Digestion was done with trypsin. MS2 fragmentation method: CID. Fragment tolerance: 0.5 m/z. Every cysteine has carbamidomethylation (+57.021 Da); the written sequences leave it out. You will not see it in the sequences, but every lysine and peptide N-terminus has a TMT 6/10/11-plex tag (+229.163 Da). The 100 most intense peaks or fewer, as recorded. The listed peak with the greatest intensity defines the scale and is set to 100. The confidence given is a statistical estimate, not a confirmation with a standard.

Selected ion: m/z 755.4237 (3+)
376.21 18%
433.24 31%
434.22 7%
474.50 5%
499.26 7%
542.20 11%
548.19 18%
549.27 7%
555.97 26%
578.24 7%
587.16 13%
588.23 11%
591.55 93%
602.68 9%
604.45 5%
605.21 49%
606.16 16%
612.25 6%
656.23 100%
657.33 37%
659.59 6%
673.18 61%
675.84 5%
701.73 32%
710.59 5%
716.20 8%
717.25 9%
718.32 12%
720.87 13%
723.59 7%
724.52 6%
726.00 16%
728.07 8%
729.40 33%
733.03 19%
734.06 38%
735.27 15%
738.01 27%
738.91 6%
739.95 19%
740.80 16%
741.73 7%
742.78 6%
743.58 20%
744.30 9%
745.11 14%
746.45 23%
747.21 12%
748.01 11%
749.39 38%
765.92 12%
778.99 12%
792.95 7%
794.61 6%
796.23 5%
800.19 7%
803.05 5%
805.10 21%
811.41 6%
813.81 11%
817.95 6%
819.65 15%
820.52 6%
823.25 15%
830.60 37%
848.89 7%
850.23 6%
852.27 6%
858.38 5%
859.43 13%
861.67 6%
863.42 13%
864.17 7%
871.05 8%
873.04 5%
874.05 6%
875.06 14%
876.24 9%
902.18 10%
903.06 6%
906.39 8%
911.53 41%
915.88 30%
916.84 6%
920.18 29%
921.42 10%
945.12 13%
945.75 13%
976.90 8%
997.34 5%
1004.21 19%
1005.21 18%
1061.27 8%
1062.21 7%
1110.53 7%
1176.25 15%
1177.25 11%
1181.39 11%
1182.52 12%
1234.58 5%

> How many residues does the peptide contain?
Peptide length = 17 residues.

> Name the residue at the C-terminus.
Residue: lysine (K).

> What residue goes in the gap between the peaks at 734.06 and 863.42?
Delta = 129.36; match: glutamate (E) (residue mass 129.04).

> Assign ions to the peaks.
376.21 y1; 433.24 y2; 434.22 y2 iso1; 542.20 y8 2+; 548.19 y3; 549.27 y3 iso1; 555.97 b8 2+; 587.16 y4-H2O; 591.55 b9 2+; 605.21 y4; 606.16 y4 iso1; 656.23 b4; 657.33 b4 iso1; 673.18 b10 2+; 701.73 b11 2+; 717.25 y5-NH3; 734.06 y5; 749.39 p-H2O 3+; 765.92 b12 2+; 805.10 y13 2+; 830.60 b13 2+; 863.42 y6; 920.18 y7; 945.12 b16 2+; 1110.53 b8

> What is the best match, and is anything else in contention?
IITVPPFLAYGEEGDGK - 99%

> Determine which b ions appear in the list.
b4, b8, b9, b10, b11, b12, b13 and b16.

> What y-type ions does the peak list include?
y1, y2, y3, y4, y5, y6, y7, y8 and y13.

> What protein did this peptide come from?
Peptidyl-prolyl cis-trans isomerase FKBP9 (Fkbp9, Q9Z247), residues 220 to 236.